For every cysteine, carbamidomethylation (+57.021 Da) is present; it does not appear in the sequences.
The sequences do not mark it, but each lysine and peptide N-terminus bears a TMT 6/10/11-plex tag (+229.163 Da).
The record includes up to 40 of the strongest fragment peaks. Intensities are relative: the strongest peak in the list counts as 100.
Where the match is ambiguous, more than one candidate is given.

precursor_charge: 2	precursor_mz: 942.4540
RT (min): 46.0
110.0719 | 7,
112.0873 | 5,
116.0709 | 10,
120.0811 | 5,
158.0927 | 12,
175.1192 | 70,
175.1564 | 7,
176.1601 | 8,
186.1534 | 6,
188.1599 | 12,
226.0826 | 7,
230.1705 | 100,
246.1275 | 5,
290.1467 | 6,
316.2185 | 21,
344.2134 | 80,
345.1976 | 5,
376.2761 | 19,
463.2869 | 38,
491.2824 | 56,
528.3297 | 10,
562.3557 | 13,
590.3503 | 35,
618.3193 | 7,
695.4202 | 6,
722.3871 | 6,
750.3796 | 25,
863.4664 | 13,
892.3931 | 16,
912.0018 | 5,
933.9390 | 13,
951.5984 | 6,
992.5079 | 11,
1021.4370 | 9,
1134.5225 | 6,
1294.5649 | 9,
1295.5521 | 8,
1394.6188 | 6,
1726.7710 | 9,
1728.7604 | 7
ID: NFVCLENCSLQDR
Estimated confidence: firm
Theoretical neutral mass: 1882.8869 Da
Intensity explained: 78%
Bonds covered: 9 of 12
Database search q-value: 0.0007
Organism: Mus musculus
Observed mass: 1882.893 Da
Residues whose order the peaks leave open: N7-C8, S9-Q11
Fragment ions: 112.09 = immonium R-NH3, 120.08 = immonium F, 158.09 = y1-NH3, 175.12 = y1, 230.17 = cleaved tag, 290.15 = y2, 316.22 = a1, 344.21 = b1, 463.29 = a2, 491.28 = b2, 562.36 = a3, 590.35 = b3, 618.32 = y5, 722.39 = a4, 750.38 = b4, 863.47 = b5, 892.39 = y7, 933.94 = p-NH3(2+), 992.51 = b6, 1021.44 = y8, 1134.52 = y9

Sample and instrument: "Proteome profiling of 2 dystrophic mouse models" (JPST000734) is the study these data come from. Derived from Mus musculus. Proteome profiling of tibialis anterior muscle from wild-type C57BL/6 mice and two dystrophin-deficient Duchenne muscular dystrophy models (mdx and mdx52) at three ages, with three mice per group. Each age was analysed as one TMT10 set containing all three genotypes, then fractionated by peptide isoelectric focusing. Sample details: strain: C57BL/6 background; material: tibialis anterior muscle; health: mixed: healthy and Duchenne muscular dystrophy models; time: 16 weeks of age; multiplexed genotypes: wild type, mdx, mdx52 (3 mice each); fraction: IEF fraction 41. Proteins were proteolysed with trypsin. Instrument used: Q Exactive. Fragmentation used: HCD.